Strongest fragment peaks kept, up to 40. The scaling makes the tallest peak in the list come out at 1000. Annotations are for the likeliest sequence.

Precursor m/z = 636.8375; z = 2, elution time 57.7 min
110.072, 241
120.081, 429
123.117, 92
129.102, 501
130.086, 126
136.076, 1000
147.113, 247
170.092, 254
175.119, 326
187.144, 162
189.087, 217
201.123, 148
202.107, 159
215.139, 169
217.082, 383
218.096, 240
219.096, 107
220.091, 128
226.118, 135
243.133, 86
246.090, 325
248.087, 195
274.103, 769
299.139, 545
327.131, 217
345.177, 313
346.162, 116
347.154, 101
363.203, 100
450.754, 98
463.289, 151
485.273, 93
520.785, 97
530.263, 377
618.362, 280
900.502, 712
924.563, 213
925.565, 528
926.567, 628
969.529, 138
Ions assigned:
* 274.103 = b3
* 900.502 = y8
* 129.102 = y1-H2O
* 217.082 = b2
* 147.113 = y1
* 189.087 = a2
* 201.123 = y2-NH3
* 130.086 = y1-NH3
* 450.754 = y8²⁺
Peptide: SEGVPTILEEAK - 0.90
Modifications: none
Calculated mass: 1271.6609 Da
Mass error: -0.4 ppm
Intensity explained: 29%
Source protein: Protein diaphanous homolog 1 (Diaph1, O08808)
Position in protein: 1237-1248
Protein's organism: Mus musculus
Observed mass: 1271.660 Da
Residues the ladder does not order: S1-E2, P5-A11

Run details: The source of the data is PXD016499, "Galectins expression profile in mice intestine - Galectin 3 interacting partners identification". The specimen is from Mus musculus. The sample: strain: C57BL/6; material: jejunum enterocytes. Proteolysis was carried out with trypsin. Peptide fragmentation: HCD.